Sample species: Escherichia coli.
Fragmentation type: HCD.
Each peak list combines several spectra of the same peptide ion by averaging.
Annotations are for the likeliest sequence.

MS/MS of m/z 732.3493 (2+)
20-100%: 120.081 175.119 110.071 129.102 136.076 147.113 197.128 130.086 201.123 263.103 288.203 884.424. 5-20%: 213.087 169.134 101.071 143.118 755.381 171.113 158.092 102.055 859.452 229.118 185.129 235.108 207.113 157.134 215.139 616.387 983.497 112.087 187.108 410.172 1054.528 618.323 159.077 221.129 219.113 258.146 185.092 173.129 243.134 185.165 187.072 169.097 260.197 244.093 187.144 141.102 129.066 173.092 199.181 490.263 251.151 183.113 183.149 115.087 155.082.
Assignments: y1 +R (175.119), y4 +SVE (490.263), y5 +Q (618.323), y6 +H (755.381), y7 +E (884.424), y8 +V (983.497), y9 +A (1054.528), b2 +FD (263.103), b3 +F (410.172), y1-NH3 (158.092), a2 (235.108), immonium Q (101.071), immonium E (102.055), immonium H (110.071), immonium R-NH3 (112.087), immonium F (120.081)
Call: FDFAVEHQSVER (confidence 0.99)
Mods: none | Calculated mass: 1462.6841 Da | Backbone bonds with an ion: 8 of 11 | From protein: ATP synthase subunit delta (atpH, P0ABA4) | Residues: 16-27 | Taxon: Escherichia coli